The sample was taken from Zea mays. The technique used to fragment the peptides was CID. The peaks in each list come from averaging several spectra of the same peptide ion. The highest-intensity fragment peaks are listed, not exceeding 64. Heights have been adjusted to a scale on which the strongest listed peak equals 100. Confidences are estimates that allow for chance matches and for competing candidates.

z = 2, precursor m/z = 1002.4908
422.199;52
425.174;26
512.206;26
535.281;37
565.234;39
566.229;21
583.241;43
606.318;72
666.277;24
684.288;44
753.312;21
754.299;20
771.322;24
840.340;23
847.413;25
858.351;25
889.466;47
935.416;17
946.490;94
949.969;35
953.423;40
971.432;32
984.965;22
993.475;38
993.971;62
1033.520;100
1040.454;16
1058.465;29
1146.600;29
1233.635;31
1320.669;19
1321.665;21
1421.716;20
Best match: FYNSATSSLSGPSVALGMSK (confidence 0.99)
Mods: none
Calculated mass: 2002.9670 Da
Bond coverage: 13 of 19
What each peak is:
- 422.20: y4
- 535.28: y5
- 606.32: y6
- 889.47: y9
- 946.49: y10
- 1033.52: y11
- 1146.60: y12
- 1233.64: y13
- 1320.67: y14
- 1421.72: y15
- 847.41: y18 2+
- 425.17: b3
- 512.21: b4
- 583.24: b5
- 684.29: b6
- 771.32: b7
- 858.35: b8
- 971.43: b9
- 1058.47: b10
- 565.23: b5-H2O
- 666.28: b6-H2O
- 753.31: b7-H2O
- 754.30: b7-NH3
- 840.34: b8-H2O
- 953.42: b9-H2O
- 1040.45: b10-H2O
- 993.48: p-H2O 2+
- 993.97: p-NH3 2+
- 566.23: b5-H2O iso1
- 1321.67: y14 iso1